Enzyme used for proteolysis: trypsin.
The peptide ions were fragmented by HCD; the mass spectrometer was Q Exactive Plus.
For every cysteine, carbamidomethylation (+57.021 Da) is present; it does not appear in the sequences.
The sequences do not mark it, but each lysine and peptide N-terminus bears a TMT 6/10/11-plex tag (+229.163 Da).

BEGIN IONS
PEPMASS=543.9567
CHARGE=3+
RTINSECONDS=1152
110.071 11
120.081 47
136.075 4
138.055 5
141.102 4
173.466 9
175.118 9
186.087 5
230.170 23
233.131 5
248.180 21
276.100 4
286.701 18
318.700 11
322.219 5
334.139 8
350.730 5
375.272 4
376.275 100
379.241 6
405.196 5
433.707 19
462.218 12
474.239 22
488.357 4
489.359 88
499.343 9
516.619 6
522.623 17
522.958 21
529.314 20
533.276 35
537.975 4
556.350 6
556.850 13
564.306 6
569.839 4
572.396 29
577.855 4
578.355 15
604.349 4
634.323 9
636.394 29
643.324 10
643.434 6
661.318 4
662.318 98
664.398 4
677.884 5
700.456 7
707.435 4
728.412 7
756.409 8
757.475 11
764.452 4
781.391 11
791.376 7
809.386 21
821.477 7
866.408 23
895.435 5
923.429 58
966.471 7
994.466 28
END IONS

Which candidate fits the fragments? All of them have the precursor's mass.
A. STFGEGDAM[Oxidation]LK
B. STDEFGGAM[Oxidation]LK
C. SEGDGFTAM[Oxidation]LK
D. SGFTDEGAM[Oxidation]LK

Chosen: B (STDEFGGAM[Oxidation]LK).

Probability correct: 99%
What each peak is: 120.08 -> imm. F, 186.09 -> GGA internal, 230.17 -> cleaved tag, 276.10 -> GAM[Oxidation] internal, 286.70 -> y3-CH4SO^2, 318.70 -> y3^2, 334.14 -> EFG internal, 376.28 -> y1, 489.36 -> y2, 522.62 -> precursor-CH4SO^3, 522.96 -> precursor-CH4SO^3 iso1, 533.28 -> b3, 572.40 -> y3-CH4SO, 634.32 -> a4, 636.39 -> y3, 643.43 -> y4-CH4SO, 662.32 -> b4, 700.46 -> y5-CH4SO, 707.44 -> y4, 757.48 -> y6-CH4SO, 764.45 -> y5, 781.39 -> a5, 791.38 -> b5-H2O, 809.39 -> b5, 821.48 -> y6, 866.41 -> b6, 895.44 -> a7, 923.43 -> b7, 966.47 -> a8, 994.47 -> b8